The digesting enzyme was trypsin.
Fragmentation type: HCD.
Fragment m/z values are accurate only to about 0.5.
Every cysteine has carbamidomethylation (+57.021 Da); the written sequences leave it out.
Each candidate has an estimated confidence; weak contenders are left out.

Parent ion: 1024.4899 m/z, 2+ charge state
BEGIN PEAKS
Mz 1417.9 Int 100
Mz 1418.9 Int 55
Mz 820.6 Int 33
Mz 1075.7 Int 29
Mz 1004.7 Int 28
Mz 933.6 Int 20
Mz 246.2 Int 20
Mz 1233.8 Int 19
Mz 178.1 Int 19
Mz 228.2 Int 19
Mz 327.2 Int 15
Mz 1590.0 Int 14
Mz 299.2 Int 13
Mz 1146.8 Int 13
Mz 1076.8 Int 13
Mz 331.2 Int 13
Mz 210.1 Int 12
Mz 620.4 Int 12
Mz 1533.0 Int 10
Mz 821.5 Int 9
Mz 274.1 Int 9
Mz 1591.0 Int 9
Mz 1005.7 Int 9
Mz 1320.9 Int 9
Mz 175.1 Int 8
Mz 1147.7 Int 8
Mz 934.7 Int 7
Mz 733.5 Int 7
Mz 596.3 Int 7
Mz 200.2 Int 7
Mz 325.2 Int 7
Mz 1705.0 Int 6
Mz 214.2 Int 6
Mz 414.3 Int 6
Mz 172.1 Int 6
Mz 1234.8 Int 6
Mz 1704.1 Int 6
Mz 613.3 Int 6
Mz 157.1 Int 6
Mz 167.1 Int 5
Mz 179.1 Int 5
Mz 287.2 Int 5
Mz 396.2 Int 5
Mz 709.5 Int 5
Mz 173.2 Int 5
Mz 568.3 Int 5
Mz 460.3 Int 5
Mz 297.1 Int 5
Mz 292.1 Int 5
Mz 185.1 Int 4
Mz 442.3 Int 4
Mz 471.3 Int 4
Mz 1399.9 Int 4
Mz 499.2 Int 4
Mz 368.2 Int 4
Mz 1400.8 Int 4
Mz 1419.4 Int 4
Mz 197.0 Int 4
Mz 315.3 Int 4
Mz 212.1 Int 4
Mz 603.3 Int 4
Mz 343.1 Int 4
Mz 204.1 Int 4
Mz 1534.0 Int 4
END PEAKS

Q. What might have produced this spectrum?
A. SGTVNGDPSSAAALSLCEGVR
Assignment confidence: 99%

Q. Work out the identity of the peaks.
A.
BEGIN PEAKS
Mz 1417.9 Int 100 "y14"
Mz 1418.9 Int 55 "y14 isotope"
Mz 820.6 Int 33 "y7"
Mz 1075.7 Int 29 "y10"
Mz 1004.7 Int 28 "y9"
Mz 933.6 Int 20 "y8"
Mz 246.2 Int 20 "b3"
Mz 1233.8 Int 19 "y12"
Mz 178.1 Int 19 "?"
Mz 228.2 Int 19 "b3-H2O"
Mz 327.2 Int 15 "b4-H2O"
Mz 1590.0 Int 14 "y16"
Mz 299.2 Int 13 "?"
Mz 1146.8 Int 13 "y11"
Mz 1076.8 Int 13 "y10 isotope"
Mz 331.2 Int 13 "y3"
Mz 210.1 Int 12 "?"
Mz 620.4 Int 12 "y5"
Mz 1533.0 Int 10 "y15"
Mz 821.5 Int 9 "y7 isotope"
Mz 274.1 Int 9 "y2"
Mz 1591.0 Int 9 "y16 isotope"
Mz 1005.7 Int 9 "y9 isotope"
Mz 1320.9 Int 9 "y13"
Mz 175.1 Int 8 "y1"
Mz 1147.7 Int 8 "y11 isotope"
Mz 934.7 Int 7 "y8 isotope"
Mz 733.5 Int 7 "y6"
Mz 596.3 Int 7 "?"
Mz 200.2 Int 7 "?"
Mz 325.2 Int 7 "?"
Mz 1705.0 Int 6 "y17 isotope"
Mz 214.2 Int 6 "?"
Mz 414.3 Int 6 "?"
Mz 172.1 Int 6 "?"
Mz 1234.8 Int 6 "y12 isotope"
Mz 1704.1 Int 6 "y17"
Mz 613.3 Int 6 "b7-H2O"
Mz 157.1 Int 6 "y1-H2O"
Mz 167.1 Int 5 "?"
Mz 179.1 Int 5 "?"
Mz 287.2 Int 5 "?"
Mz 396.2 Int 5 "?"
Mz 709.5 Int 5 "y14++"
Mz 173.2 Int 5 "?"
Mz 568.3 Int 5 "?"
Mz 460.3 Int 5 "y4"
Mz 297.1 Int 5 "?"
Mz 292.1 Int 5 "?"
Mz 185.1 Int 4 "?"
Mz 442.3 Int 4 "?"
Mz 471.3 Int 4 "?"
Mz 1399.9 Int 4 "y14-H2O"
Mz 499.2 Int 4 "b6-NH3"
Mz 368.2 Int 4 "?"
Mz 1400.8 Int 4 "?"
Mz 1419.4 Int 4 "?"
Mz 197.0 Int 4 "?"
Mz 315.3 Int 4 "?"
Mz 212.1 Int 4 "?"
Mz 603.3 Int 4 "?"
Mz 343.1 Int 4 "?"
Mz 204.1 Int 4 "?"
Mz 1534.0 Int 4 "y15 isotope"
END PEAKS

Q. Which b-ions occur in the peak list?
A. b3.

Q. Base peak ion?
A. The annotation at m/z 1417.9 is y14, which stands for the last 14 residues (PSSAAALSLCEGVR), charge 1+.

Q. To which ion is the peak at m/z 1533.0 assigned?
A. At m/z 1533.0 the ion is y15, which denotes the last 15 residues (DPSSAAALSLCEGVR), charge 1+.